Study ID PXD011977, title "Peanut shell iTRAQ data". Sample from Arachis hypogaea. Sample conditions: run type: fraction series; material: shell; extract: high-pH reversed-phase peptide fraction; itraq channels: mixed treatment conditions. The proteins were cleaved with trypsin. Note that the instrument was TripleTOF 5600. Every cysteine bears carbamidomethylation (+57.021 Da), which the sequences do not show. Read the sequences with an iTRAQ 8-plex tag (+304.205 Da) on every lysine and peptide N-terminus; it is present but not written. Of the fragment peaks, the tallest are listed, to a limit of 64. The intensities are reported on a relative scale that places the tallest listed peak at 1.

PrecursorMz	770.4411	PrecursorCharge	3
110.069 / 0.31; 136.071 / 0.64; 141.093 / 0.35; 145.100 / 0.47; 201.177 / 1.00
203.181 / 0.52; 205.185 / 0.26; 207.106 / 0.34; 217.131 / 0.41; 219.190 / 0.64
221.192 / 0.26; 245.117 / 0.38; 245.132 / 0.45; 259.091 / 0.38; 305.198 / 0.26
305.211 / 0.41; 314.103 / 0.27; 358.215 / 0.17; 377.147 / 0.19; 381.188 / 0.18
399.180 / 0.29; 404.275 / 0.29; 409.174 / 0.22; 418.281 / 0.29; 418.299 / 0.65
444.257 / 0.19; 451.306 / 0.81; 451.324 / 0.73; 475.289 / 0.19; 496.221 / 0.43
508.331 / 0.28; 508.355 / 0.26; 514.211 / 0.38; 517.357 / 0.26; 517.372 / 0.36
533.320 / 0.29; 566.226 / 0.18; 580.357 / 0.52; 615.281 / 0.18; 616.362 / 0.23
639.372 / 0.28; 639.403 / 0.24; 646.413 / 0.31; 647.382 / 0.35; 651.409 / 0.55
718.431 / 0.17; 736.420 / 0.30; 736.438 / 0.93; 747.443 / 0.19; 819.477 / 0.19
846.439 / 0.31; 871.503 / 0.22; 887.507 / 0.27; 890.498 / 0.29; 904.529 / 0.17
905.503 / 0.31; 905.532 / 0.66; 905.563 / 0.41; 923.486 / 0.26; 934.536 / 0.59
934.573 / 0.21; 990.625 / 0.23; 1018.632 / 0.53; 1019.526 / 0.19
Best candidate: LVETTGIPFLPTPMGK
How sure: 0.99
Could also be: nothing close
Theoretical neutral mass: 2308.3326 Da
Mass error: -13.5 ppm
Matched intensity: 28%
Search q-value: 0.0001
Measured neutral mass: 2308.301 Da
Order taken from the database: T5-G6, P8-L10, P11-T12
Labelled peaks:
736.438 y4
451.324 y1
905.532 b6
418.299 b1
934.536 y6
1018.632 b7
517.372 b2
646.413 b3
639.372 y3
508.331 y2
887.507 b6-H2O
990.625 a7
819.477 y5-H2O
747.443 b4
718.431 y4-H2O
358.215 int(IPF)